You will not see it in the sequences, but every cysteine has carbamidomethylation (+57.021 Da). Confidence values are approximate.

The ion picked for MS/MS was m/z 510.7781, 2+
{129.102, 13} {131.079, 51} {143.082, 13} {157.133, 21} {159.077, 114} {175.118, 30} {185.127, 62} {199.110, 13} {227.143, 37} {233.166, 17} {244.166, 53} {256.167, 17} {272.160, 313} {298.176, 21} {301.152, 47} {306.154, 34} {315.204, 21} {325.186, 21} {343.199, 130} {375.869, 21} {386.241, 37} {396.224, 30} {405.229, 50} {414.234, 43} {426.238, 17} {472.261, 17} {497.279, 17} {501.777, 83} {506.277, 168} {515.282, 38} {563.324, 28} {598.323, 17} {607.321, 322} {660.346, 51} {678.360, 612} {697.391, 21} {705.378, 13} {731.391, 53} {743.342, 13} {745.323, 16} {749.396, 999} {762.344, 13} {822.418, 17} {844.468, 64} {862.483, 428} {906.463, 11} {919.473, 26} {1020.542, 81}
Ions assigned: 175.118 [y1]; 405.229 [y3]; 506.277 [y4]; 607.321 [y5]; 678.360 [y6]; 749.396 [y7]; 862.483 [y8]; 159.077 [b2]; 272.160 [b3]; 343.199 [b4]; 414.234 [b5]; 515.282 [b6]; 660.346 [y6-H2O]; 731.391 [y7-H2O]; 844.468 [y8-H2O]; 325.186 [b4-H2O]; 396.224 [b5-H2O]; 497.279 [b6-H2O]; 598.323 [b7-H2O]; 697.391 [b8-H2O]; 131.079 [a2]; 244.166 [a3]; 315.204 [a4]; 386.241 [a5]; 501.777 [precursor-H2O^2]; 143.082 [int. AA]; 157.133 [int. AI-CO]; 185.127 [int. AI]; 256.167 [int. AIA]
Possible identities: {"SAIAATTVMR": "very strong, 99%"}
Error: -1.7 ppm
Share of listed intensity explained: 90%
Backbone bonds with an ion: 7 of 9
Neutral mass: 1019.542 Da

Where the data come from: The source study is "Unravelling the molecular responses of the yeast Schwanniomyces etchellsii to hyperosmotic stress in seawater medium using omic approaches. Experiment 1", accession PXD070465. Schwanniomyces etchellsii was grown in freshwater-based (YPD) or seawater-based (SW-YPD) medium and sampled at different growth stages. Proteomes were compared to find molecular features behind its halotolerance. Sample details: organism: Schwanniomyces etchellsii; strain: CECT 11406; material: yeast cells. Cleaved with trypsin. Instrument of acquisition: TripleTOF 6600+.